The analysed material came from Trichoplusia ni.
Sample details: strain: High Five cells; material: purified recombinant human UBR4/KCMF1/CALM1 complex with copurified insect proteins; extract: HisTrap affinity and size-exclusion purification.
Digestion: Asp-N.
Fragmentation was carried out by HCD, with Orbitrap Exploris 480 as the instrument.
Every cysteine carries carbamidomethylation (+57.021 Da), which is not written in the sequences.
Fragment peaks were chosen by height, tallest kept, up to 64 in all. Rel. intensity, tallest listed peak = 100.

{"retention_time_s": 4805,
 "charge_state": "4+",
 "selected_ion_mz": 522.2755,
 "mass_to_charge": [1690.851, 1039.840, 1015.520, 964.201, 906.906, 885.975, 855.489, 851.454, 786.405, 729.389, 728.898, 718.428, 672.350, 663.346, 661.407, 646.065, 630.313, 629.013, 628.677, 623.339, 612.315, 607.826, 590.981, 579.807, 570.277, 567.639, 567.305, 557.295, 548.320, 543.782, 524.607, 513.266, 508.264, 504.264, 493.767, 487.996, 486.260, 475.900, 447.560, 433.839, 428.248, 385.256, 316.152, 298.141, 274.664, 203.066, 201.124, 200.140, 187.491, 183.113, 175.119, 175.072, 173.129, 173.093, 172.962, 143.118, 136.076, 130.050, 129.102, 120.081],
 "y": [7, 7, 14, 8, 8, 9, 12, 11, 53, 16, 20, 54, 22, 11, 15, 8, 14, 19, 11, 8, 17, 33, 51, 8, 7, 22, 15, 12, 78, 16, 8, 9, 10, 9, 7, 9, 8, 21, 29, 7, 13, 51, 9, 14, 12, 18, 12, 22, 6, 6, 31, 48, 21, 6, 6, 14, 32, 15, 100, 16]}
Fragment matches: imm. Y 136.076 | int SI-CO 173.129 | a2 175.072 | y1 175.119 | int SI-H2O 183.113 | int AK 200.140 | int SI 201.124 | b2 203.066 | y4²⁺ 274.664 | b3-H2O 298.141 | b3 316.152 | y3 385.256 | y7²⁺ 428.248 | b13³⁺ 475.900 | y12³⁺ 486.260 | y8²⁺ 508.264 | y13³⁺ 524.607 | y9²⁺ 543.782 | y4 548.320 | y14³⁺ 567.305 | y14³⁺ isotope 567.639 | y15³⁺ 590.981 | y10²⁺ 607.826 | y16³⁺ 628.677 | y16³⁺ isotope 629.013 | b6 630.313 | y5 661.407 | y11-H2O²⁺ 663.346 | y11²⁺ 672.350 | y6 718.428 | y12²⁺ 728.898 | y13²⁺ 786.405 | y7 855.489 | y15²⁺ 885.975 | y8 1015.520
Matches:
1) DSIAKDIEKACHGIYPLR - almost certain
Modifications: only the fixed ones; Molecular formula: C91H148N26O28S; Monoisotopic mass: 2085.0677 Da; Precursor error: +2.5 ppm; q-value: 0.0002; From protein: Small ribosomal subunit protein eS1 (LOC113498677, A0A7E5W2S7); Organism: Trichoplusia ni; Observed mass: 2085.073 Da; Order not shown by the fragments: D1-S2, P16-L17